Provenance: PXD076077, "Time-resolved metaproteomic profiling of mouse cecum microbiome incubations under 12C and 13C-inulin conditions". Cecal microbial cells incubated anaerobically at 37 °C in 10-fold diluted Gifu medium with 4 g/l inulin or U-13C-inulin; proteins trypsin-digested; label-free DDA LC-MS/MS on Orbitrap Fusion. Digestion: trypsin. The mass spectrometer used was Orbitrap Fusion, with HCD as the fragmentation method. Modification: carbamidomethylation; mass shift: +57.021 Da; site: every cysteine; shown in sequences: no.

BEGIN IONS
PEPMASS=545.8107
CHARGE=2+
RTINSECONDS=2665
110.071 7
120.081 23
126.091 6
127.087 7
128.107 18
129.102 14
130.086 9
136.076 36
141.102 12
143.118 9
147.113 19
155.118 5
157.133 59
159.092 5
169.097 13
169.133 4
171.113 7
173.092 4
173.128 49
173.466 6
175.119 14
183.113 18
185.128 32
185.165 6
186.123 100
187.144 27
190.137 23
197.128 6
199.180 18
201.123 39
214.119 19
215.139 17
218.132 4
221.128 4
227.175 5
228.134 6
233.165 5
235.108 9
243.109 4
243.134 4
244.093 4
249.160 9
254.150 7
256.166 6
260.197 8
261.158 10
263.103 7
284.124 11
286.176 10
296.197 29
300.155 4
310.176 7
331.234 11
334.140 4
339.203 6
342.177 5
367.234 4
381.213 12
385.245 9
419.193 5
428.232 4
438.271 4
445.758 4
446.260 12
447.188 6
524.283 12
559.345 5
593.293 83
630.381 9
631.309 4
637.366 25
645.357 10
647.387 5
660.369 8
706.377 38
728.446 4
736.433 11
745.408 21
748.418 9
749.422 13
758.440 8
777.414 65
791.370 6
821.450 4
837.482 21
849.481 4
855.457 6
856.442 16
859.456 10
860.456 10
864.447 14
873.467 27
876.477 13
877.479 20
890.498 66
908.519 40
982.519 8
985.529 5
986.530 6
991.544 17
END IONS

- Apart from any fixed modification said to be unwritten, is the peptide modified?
  Nope.

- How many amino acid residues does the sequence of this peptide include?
  10 residues in total.

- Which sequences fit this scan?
  VTLALPDAYK (confidence 99%)

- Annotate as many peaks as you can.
  593.293 y(5), 890.498 y(8), 777.414 y(7), 173.128 a(2), 201.123 b(2), 706.377 y(6), 136.076 imm(Y), 296.197 b(3)-H2O, 873.467 y(8)-NH3, 147.113 y(1), 183.113 b(2)-H2O, 991.544 y(9), 129.102 y(1)-H2O, 381.213 y(3), 284.124 internal PDA, 286.176 internal TLA, 385.245 b(4), 130.086 y(1)-NH3, 310.176 y(2), 447.188 internal PDAY, 367.234 b(4)-H2O, 445.758 y(8)++

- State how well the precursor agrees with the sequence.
  The deviation from the calculated m/z of 545.8108 is -0.2 ppm.

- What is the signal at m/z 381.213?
  Assignment for m/z 381.213: y(3), i.e. the last 3 residues (AYK), charge 1+.

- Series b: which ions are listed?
  b2 and b4.